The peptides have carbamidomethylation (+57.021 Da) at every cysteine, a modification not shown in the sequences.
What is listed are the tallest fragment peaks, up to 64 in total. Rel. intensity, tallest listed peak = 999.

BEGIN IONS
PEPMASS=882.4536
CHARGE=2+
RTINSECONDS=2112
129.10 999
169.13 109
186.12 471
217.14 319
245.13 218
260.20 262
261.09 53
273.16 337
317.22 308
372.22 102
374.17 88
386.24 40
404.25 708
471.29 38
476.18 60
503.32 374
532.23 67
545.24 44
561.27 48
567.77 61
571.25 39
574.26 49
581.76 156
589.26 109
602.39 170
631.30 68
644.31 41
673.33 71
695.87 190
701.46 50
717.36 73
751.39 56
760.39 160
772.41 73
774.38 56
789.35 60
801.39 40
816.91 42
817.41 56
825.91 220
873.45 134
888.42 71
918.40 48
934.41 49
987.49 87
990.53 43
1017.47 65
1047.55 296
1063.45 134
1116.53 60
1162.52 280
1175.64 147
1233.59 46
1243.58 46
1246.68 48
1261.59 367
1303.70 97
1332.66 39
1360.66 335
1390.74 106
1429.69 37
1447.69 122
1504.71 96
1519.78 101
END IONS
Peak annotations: 260.20: y2+, 317.22: y3+, 404.25: y4+, 503.32: y5+, 602.39: y6+, 701.46: y7+, 990.53: y9+, 1047.55: y10+, 1175.64: y11+, 1246.68: y12+, 1303.70: y13+, 1390.74: y14+, 695.87: y14++, 1519.78: y15+, 760.39: y15++, 825.91: y16++, 245.13: b2+, 374.17: b3+, 589.26: b6+, 717.36: b7+, 774.38: b8+, 934.41: b9+, 1063.45: b10+, 532.23: b10++, 1162.52: b11+, 581.76: b11++, 1261.59: b12+, 631.30: b12++, 1360.66: b13+, 1447.69: b14+, 1504.71: b15+, 816.91: b16++, 386.24: y4-H2O+, 751.39: y15-H2O++, 571.25: b6-H2O+, 1243.58: b12-H2O+, 1429.69: b14-H2O+, 217.14: a2+, 561.27: a6+, 1233.59: a12+, 1332.66: a13+, 873.45: prec-H2O++, 186.12: internal KG, 261.09: internal ME, 273.16: internal SGK, 372.22: internal VSGK, 817.41: b16++ iso1
Sequences that fit:
1. IMESGAKGCEVVVSGKL (0.99)
Mods: only the fixed ones; Elemental formula: C74H130N20O25S2; Theoretical neutral mass: 1762.8957 Da; Error: -1.8 ppm; Backbone bonds with an ion: 16 of 16; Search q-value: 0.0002; Source protein: Small ribosomal subunit protein uS3 (RPS3, P23396); Species: Homo sapiens; Precursor neutral mass: 1762.893 Da

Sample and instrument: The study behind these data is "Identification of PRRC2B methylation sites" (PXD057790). The biological material was derived from Homo sapiens. Experimental condition: strain: HEK 293T; extract: chymotrypsin digest. Enzyme: chymotrypsin. Instrument and fragmentation method: Q Exactive, HCD.